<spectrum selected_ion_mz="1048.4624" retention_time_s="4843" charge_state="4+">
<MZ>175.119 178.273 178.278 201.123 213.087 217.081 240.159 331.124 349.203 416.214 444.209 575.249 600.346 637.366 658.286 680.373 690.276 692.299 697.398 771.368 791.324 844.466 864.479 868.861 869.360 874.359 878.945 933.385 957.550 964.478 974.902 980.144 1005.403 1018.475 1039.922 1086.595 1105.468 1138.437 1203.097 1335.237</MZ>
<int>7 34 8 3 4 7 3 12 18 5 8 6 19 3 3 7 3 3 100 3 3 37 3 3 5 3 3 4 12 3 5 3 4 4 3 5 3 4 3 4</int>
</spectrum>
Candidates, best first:
- SENLMDTTMDPPSS(+79.97)M(+15.99)NDALREVVEDETELFPPNLTR at M+1 - 0.40
- SENLMDTTMDPPS(+79.97)SM(+15.99)NDALREVVEDETELFPPNLTR at M+1 - 0.40
- SENLMDTTMDPPSSM(+15.99)NDALREVVEDET(+79.97)ELFPPNLTR at M+1 - 0.05
Measured neutral mass: 4189.820 Da (M+1 peak)
Identified fragments, taking the likeliest candidate: 175.12 y1; 600.35 y5; 697.40 y6; 349.20 y6²⁺; 844.47 y7; 957.55 y8; 1086.60 y9; 217.08 b2; 331.12 b3; 444.21 b4; 575.25 b5; 690.28 b6; 791.32 b7; 1138.44 b10; 680.37 y6-NH3; 874.36 b8-H2O; 1005.40 b9-H2O; 416.21 a4; 213.09 internal DP

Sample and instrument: organism=Saccharomyces cerevisiae. Recorded for this sample: run type: fraction series; material: purified MCM2-7 double hexamer-Sld3/Sld7 protein complex; treatment: BS3 crosslinking; dose: 5 mM BS3; extract: tryptic peptides, size exclusion enriched crosslinked peptides; fraction: SEC fraction 5. Protease: trypsin. Spectra from Orbitrap Fusion Lumos.